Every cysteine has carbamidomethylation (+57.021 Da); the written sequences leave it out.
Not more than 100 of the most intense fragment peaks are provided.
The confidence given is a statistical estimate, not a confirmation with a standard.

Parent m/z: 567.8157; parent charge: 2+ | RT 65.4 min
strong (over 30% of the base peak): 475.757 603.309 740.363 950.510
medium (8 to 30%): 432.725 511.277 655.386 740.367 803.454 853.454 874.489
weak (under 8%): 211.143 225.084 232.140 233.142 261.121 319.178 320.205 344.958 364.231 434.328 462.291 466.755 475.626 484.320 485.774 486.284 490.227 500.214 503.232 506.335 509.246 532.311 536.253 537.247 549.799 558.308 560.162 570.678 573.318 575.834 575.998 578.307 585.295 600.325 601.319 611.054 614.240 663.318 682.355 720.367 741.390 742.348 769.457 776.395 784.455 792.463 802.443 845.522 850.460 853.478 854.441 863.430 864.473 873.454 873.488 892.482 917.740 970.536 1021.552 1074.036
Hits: {"LAPIHLEEGR": "99%"}
Modifications: none
Molecular formula: C50H83N15O15
Theoretical neutral mass: 1133.6193 Da
Mass error: -2.2 ppm
Explained intensity: 54%
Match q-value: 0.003
Precursor neutral mass: 1133.617 Da
Order not fixed by the main ion series: G9-R10
Ions assigned:
950.51 → y8
475.76 → y8++
603.31 → y5
511.28 → y9++
740.37 → y6
853.45 → y7
585.30 → y5-H2O
232.14 → y2
490.23 → y4
211.14 → PI internal
466.76 → y8-H2O++
1021.55 → y9

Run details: Sample species: Flavobacterium johnsoniae. The sample: medium: CYE medium. The enzyme used for digestion was trypsin. Which instrument? timsTOF Pro.